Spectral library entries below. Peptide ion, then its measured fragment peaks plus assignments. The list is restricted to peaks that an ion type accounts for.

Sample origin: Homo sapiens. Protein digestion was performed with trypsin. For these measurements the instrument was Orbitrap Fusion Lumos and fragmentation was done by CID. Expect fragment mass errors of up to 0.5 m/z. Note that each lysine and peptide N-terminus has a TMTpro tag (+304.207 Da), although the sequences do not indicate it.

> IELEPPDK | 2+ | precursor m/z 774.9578
1132.66 [163] <y7 M+1>
1131.66 [264] <y7>
1099.62 [72] <b7 M+1>
1098.61 [175] <b7>
1002.55 [57] <y6>
889.48 [67] <y5>
886.67 [55] <b5>
871.54 [103] <y5-H2O>
790.57 [177] <b4 M+1>
789.55 [750] <b4>
766.17 [354] <p-H2O^2+>
761.52 [244] <y4 M+1>
760.48 [999] <y4>
742.41 [55] <y4-H2O>
663.47 [56] <y3>
660.51 [239] <b3>
566.41 [56] <y2>
547.37 [167] <b2>
452.26 [47] <y1 M+1>
451.33 [333] <y1>
418.36 [337] <b1>
390.35 [108] <a1>
Probability correct: 0.99

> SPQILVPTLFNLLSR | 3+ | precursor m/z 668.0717
1160.65 [18] <y10 M+1>
1159.70 [36] <y10>
1061.56 [364] <y9 M+1>
1060.63 [881] <y9>
1043.59 [31] <y9-H2O M+1>
1042.64 [40] <y9-H2O>
963.60 [18] <y8>
943.60 [97] <b6 M+1>
942.65 [347] <b6>
871.03 [303] <b13^2+>
862.65 [29] <y7>
843.58 [95] <b5>
814.76 [251] <b12^2+>
750.54 [41] <y6 M+1>
749.51 [180] <y6>
730.56 [207] <b4>
701.24 [47] <b10^2+>
627.53 [39] <b9^2+>
617.43 [221] <b3>
603.28 [22] <y5 M+1>
602.46 [61] <y5>
580.54 [76] <y10^2+>
561.99 [21] <b8-H2O^2+>
531.04 [652] <y9^2+>
488.39 [21] <y4>
472.02 [999] <b6^2+>
422.47 [937] <b5^2+>
392.44 [20] <b1>
365.86 [444] <b4^2+>
262.24 [107] <y2>
Probability correct: 0.99